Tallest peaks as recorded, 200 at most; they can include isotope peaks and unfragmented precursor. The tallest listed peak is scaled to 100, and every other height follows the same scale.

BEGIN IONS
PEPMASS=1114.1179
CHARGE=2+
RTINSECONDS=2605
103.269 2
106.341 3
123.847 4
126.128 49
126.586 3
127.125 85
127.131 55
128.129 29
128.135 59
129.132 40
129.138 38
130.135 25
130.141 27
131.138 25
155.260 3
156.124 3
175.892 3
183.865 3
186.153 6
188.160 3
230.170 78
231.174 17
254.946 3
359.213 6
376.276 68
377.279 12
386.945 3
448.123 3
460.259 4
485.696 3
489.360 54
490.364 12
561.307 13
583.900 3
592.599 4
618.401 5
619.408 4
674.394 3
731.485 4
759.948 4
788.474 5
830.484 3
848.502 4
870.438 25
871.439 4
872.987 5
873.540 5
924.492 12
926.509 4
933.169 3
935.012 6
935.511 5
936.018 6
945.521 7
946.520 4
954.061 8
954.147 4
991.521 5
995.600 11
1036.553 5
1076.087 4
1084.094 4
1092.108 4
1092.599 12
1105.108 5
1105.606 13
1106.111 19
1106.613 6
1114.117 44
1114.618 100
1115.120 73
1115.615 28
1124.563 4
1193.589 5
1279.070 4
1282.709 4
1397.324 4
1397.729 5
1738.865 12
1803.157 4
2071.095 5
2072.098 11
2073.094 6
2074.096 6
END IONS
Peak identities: 376.28 -> y_1 +K(tmt), 489.36 -> y_2 +L, 618.40 -> y_3 +E, 731.49 -> y_4 +L, 995.60 -> y_6 +YT, 1282.71 -> y_9 +TGE, 1397.73 -> y_10 +D, 935.01 -> y_14++, 359.21 -> b_1 +(tmt)-E, 460.26 -> b_2 +T, 561.31 -> b_3 +T, 674.39 -> b_4 +I, 945.52 -> b_6 +RD, 1738.87 -> b_13, 1105.11 -> prec-H2O++, 1105.61 -> prec-NH3++, 1114.12 -> prec++, 230.17 -> cleaved tag, 126.13 -> tag reporter, 127.13 -> tag reporter, 127.13 -> tag reporter, 128.13 -> tag reporter, 128.14 -> tag reporter, 129.13 -> tag reporter, 129.14 -> tag reporter, 130.14 -> tag reporter, 130.14 -> tag reporter, 131.14 -> tag reporter, 231.17 -> cleaved tag isotope, 377.28 -> y_1 isotope, 490.36 -> y_2 isotope, 935.51 -> y_14++ isotope, 936.02 -> y_14++ 2nd isotope, 946.52 -> b_6 isotope, 1106.11 -> prec-NH3++ isotope, 1106.61 -> prec-NH3++ 2nd isotope, 1114.62 -> prec++ isotope, 1115.12 -> prec++ 2nd isotope, 1115.62 -> prec++ 3rd isotope
Hits: {"(tmt)-ETTIRDTGEYTLELK(tmt)": 0.99}
Monoisotopic mass: 2226.2149 Da
Organism: Mus musculus

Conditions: The sample originates from Mus musculus. Experimental condition: strain: C57BL/6 background; material: tibialis anterior muscle; health: mixed: healthy and Duchenne muscular dystrophy models; multiplexed genotypes: wild type, mdx, mdx52 (3 mice each); fraction: IEF fraction 39. Proteolysis was carried out with trypsin. The measurements used Q Exactive as the mass spectrometer and HCD for fragmentation.